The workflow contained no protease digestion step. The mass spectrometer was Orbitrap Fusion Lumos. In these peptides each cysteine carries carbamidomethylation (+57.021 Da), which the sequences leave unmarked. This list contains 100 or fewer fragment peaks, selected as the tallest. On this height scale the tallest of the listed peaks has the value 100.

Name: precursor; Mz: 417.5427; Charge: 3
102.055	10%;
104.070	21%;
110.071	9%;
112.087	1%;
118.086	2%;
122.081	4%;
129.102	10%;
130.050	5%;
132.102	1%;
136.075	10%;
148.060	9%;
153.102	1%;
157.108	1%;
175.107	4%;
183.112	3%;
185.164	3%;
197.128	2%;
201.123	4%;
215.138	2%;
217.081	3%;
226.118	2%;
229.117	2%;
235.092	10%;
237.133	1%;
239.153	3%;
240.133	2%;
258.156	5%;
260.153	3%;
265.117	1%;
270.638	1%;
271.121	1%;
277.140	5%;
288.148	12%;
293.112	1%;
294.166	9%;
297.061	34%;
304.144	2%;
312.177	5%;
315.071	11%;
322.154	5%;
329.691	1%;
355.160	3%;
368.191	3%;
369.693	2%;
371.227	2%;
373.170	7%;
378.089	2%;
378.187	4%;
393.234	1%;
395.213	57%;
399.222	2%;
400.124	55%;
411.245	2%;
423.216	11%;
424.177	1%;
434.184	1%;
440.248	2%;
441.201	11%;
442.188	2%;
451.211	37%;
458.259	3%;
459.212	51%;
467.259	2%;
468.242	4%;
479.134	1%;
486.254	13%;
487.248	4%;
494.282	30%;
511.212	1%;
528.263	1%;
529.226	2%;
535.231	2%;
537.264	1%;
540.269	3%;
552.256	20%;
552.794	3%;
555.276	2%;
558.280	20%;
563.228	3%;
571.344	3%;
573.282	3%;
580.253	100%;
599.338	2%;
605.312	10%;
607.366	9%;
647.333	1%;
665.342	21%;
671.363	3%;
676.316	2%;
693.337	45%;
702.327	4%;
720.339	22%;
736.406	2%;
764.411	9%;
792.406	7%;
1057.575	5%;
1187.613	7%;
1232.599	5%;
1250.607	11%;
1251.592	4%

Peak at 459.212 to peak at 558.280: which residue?
Observed difference: 99.068. Matching residue: valine (V). Residue mass: 99.068.

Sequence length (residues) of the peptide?
Residues: 9.

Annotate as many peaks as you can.
322.154,y2
459.212,y3
558.280,y4
671.363,y5
288.148,b2
451.211,b3
580.253,b4
693.337,b5
792.406,b6
258.156,y2-CH4SO
304.144,y2-H2O
395.213,y3-CH4SO
441.201,y3-H2O
442.188,y3-NH3
494.282,y4-CH4SO
540.269,y4-H2O
607.366,y5-CH4SO
736.406,y6-CH4SO
271.121,b2-NH3
434.184,b3-NH3
563.228,b4-NH3
676.316,b5-NH3
260.153,a2
423.216,a3
552.256,a4
665.342,a5
764.411,a6
1250.607,precursor
393.234,int VHR
102.055,immonium E
110.071,immonium H
112.087,immonium R-NH3
136.075,immonium Y

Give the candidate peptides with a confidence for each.
RMYELVHRM[+15.9949] (prob. 0.99)

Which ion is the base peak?
m/z 580.253 is identified as b4, representing the first 4 residues (RMYE), charge 1+.

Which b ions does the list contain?
b2, b3, b4, b5 and b6.

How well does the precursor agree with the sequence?
The calculated m/z is 417.5426, so the error is +0.2 ppm.

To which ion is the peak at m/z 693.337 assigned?
Assignment for m/z 693.337: b5, i.e. the first 5 residues (RMYEL), charge 1+.